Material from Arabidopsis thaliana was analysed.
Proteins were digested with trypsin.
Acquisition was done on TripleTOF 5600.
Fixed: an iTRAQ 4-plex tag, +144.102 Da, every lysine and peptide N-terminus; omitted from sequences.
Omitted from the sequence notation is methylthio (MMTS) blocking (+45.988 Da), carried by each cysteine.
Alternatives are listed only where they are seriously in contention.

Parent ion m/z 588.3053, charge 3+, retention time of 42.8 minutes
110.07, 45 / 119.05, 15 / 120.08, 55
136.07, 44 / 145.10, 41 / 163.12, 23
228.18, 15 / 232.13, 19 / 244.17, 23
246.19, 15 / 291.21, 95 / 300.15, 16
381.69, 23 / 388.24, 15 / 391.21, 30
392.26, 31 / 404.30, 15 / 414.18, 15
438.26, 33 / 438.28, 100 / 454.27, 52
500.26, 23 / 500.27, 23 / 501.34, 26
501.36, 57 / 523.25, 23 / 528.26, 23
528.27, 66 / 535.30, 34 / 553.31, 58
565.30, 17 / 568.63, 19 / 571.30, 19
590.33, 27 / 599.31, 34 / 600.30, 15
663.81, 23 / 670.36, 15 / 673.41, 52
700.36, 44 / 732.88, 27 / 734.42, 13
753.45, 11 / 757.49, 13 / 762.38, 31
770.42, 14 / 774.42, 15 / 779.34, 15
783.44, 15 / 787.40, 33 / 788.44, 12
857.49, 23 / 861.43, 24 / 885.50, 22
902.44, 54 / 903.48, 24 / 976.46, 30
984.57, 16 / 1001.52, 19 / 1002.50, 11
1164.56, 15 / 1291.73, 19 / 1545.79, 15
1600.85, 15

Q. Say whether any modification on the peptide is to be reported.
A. Yes, list oxidation on M2.

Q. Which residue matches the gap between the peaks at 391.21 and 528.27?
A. Measured gap 137.06 versus residue mass 137.06: a match to histidine (H).

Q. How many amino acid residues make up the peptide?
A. The peptide has 12 residues.

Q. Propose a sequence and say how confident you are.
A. VM(+15.99)HAYVDSFDFK, probability 90%

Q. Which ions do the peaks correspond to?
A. {"y2": 438.28, "y1": 291.21, "b3": 528.27, "y3": 553.31, "imm(F)": 120.08, "y6": 902.44, "imm(H)": 110.07, "imm(Y)": 136.07, "y4": 700.36, "y3-H2O": 535.30, "b4": 599.31, "y5": 787.40, "b5": 762.38, "b2": 391.21, "b7": 976.46, "b6": 861.43, "a3": 500.27, "b5 2+": 381.69, "b8-H2O 2+": 523.25, "y7": 1001.52, "y8": 1164.56}

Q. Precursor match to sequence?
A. The deviation from the calculated m/z of 588.2953 is +17.1 ppm.